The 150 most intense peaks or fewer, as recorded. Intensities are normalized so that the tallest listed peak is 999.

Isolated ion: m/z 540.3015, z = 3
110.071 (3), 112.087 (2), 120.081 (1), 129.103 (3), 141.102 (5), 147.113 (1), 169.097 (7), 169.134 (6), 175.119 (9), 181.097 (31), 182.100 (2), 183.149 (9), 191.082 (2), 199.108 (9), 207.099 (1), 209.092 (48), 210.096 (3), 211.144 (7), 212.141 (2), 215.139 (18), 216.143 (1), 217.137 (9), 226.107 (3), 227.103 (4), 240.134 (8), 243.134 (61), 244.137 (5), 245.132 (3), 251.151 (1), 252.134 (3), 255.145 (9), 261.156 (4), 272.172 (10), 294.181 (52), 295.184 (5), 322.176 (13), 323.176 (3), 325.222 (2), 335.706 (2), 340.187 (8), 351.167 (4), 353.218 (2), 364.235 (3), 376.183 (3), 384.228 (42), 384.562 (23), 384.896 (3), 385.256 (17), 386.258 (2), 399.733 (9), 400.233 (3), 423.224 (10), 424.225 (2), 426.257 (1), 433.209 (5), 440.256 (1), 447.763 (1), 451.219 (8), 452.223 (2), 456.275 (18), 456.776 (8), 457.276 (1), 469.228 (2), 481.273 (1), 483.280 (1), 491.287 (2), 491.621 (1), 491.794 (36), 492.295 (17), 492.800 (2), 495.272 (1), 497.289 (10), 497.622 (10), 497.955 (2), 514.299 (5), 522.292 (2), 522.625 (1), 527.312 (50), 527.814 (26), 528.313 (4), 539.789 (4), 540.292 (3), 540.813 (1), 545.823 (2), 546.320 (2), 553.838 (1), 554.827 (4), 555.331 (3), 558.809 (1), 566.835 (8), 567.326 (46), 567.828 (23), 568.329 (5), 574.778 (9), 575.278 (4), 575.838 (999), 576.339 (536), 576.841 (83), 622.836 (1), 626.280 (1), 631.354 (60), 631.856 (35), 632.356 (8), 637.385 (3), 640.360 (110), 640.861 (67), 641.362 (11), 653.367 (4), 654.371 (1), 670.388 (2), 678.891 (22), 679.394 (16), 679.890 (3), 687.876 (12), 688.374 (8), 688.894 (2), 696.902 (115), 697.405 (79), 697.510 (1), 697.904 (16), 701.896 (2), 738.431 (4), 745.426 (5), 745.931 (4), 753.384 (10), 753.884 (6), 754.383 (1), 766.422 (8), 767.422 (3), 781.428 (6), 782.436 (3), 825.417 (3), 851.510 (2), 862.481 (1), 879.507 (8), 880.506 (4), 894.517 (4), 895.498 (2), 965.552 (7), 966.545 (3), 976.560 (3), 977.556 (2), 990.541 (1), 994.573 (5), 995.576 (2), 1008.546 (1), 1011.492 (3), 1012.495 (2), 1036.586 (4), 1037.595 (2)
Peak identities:
y1: 175.119
y2: 272.172
y3: 385.256
y4: 514.299
y5++: 335.706
y6++: 399.733
y7++: 456.275
y8++: 491.794
y9++: 527.312
y10++: 575.838
y11++: 640.360
y12++: 696.902
y13++: 745.426
y13+++: 497.289
b2: 227.103
b3: 340.187
b4: 469.228
y2-NH3: 255.145
y5-NH3: 653.367
y6-NH3: 781.428
y7-NH3: 894.517
y7-NH3++: 447.763
y8-NH3: 965.552
y8-NH3++: 483.280
y9-NH3: 1036.586
y10-H2O++: 566.835
y10-NH3++: 567.326
y11-H2O++: 631.354
b2-H2O: 209.092
b3-H2O: 322.176
b4-H2O: 451.219
a2: 199.108
PA-CO internal: 141.102
PA internal: 169.097
PL-CO internal: 183.149
PL internal: 211.144
LE-CO internal: 215.139
PAA internal: 240.134
LE internal: 243.134
PAAL internal: 353.218
immonium R-NH3: 112.087
b2-H2O isotope: 210.096
LE-CO internal isotope: 216.143
LE internal isotope: 244.137
y3 isotope: 386.258
y6++ isotope: 400.233
b4-H2O isotope: 452.223
y7++ isotope: 456.776
y7++ 2nd isotope: 457.276
y8++ isotope: 492.295
y8++ 2nd isotope: 492.800
y13+++ isotope: 497.622
y13+++ 2nd isotope: 497.955
y9++ isotope: 527.814
y9++ 2nd isotope: 528.313
y10-NH3++ isotope: 567.828
y10-NH3++ 2nd isotope: 568.329
y10++ isotope: 576.339
y10++ 2nd isotope: 576.841
y11-H2O++ isotope: 631.856
y11-H2O++ 2nd isotope: 632.356
y11++ isotope: 640.861
y11++ 2nd isotope: 641.362
y5-NH3 isotope: 654.371
y12++ isotope: 697.405
y12++ 2nd isotope: 697.904
y13++ isotope: 745.931
y6-NH3 isotope: 782.436
y9-NH3 isotope: 1037.595
Best match: EPLEPAALQRELPR (high)
Modifications: none | Calculated mass: 1617.8839 Da | Precursor error: -0.7 ppm | Neutral mass: 1617.883 Da | Order not fixed by the main ion series: none

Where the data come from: The sample: run type: standard. The spectra were recorded with HCD fragmentation. Origin: chemical peptide synthesis.